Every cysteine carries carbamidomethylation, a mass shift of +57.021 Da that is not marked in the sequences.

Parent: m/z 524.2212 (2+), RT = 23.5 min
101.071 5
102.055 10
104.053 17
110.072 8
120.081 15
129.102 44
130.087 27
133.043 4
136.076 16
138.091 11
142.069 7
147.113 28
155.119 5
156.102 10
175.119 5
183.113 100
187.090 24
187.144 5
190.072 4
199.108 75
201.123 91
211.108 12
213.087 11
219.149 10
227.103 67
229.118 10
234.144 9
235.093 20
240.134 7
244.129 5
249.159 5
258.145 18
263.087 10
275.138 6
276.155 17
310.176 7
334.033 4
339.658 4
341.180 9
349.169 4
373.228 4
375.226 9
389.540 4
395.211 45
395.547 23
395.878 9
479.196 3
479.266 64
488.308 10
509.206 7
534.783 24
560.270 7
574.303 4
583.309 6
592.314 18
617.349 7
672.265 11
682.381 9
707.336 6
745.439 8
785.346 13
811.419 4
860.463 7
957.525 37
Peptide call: MMIYCDSK - 99%
Mods: only the fixed ones
Molecular formula: C43H70N10O14S3
Monoisotopic mass: 1046.4235 Da
Bonds covered: 6 of 7
Order not fixed by the main ion series: none
Assigned peaks: immonium M = 104.053 | y1-H2O = 129.102 | y1-NH3 = 130.087 | immonium C(cam) = 133.043 | immonium Y = 136.076 | y1 = 147.113 | y2 = 234.144 | a2 = 235.093 | b2 = 263.087 | y3 = 349.169 | y4 = 509.206 | y5 = 672.265 | y6 = 785.346

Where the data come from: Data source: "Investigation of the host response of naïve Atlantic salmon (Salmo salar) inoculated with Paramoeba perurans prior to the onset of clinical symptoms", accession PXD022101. Species of origin: Salmo salar. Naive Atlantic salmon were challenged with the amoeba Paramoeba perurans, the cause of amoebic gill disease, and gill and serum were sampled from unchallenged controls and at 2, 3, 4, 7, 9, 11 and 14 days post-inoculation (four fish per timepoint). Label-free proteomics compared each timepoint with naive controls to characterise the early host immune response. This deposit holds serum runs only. Sample details: material: blood serum. The proteins underwent trypsin digestion. Fragment spectra were generated by HCD and measured on Q Exactive.